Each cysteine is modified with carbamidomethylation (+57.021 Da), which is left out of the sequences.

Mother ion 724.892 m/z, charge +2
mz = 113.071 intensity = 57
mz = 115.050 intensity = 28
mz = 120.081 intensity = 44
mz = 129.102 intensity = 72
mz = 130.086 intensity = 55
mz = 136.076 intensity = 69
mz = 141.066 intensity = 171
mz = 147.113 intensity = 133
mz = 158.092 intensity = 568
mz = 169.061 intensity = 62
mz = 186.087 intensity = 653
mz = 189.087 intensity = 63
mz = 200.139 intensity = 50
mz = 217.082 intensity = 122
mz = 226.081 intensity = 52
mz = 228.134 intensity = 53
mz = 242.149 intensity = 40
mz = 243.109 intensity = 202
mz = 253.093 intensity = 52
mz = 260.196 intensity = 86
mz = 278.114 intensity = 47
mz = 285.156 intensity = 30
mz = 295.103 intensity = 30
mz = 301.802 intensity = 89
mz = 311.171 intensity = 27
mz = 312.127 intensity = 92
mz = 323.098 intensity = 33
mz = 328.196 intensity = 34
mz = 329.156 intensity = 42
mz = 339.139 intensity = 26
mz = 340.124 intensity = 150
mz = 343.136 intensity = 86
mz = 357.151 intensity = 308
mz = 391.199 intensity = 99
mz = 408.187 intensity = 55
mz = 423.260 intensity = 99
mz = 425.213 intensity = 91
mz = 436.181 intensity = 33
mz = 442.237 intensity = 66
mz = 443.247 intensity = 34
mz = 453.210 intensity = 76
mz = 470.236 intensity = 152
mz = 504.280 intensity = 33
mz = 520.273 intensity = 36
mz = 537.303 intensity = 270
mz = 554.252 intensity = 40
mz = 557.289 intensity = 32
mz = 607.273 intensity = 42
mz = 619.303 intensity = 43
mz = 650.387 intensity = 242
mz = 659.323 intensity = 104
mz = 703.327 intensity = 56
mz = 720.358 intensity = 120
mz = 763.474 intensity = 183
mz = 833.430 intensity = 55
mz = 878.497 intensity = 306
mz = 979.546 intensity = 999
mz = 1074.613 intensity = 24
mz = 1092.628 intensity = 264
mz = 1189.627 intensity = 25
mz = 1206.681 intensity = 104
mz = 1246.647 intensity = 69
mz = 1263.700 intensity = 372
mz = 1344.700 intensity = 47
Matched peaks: 129.10: y1-H2O; 130.09: y1-NH3; 136.08: Y immonium; 147.11: y1; 158.09: a2; 169.06: b2-NH3; 186.09: b2; 189.09: internal-TD-CO; 200.14: internal-NI-CO; 217.08: internal-TD; 226.08: b3-NH3; 228.13: internal-NI; 243.11: b3; 260.20: y2; 278.11: internal-NY; 285.16: internal-GNI; 329.16: a4; 339.14: b4-H2O; 340.12: b4-NH3; 357.15: b4; 391.20: internal-INY; 423.26: y3; 442.24: a5; 443.25: internal-ITDI; 453.21: b5-NH3; 470.24: b5; 504.28: internal-IINY; 520.27: y4-NH3; 537.30: y4; 554.25: b6-NH3; 650.39: y5; 763.47: y6; 878.50: y7; 979.55: y8; 1074.61: y9-H2O; 1092.63: y9; 1206.68: y10; 1263.70: y11
Proposed peptide: NAGNITDIINYIK
How sure: 99%
Mods: none; Molecular formula: C64H105N17O21; Calculated mass: 1447.7671 Da; Matched intensity: 80%; Source protein: Histidine--tRNA ligase, mitochondrial (SMACR_05873, A0A8S8ZJA7); Location: 295-307; Protein's organism: Sordaria macrospora; Observed mass: 1447.769 Da; Termini: one end was not made by the enzyme; Residues the ladder does not order: N1-A2

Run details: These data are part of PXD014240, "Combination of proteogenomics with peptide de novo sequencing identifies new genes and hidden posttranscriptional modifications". The specimen is from Sordaria macrospora. The sample: strain: R19027 (wild type); genotype: wild type; genome: PRJNA391581; material: mycelium; time: 7 days; medium: BMM liquid medium; method: trypsin digestion, pH 8. The proteins had been digested by trypsin.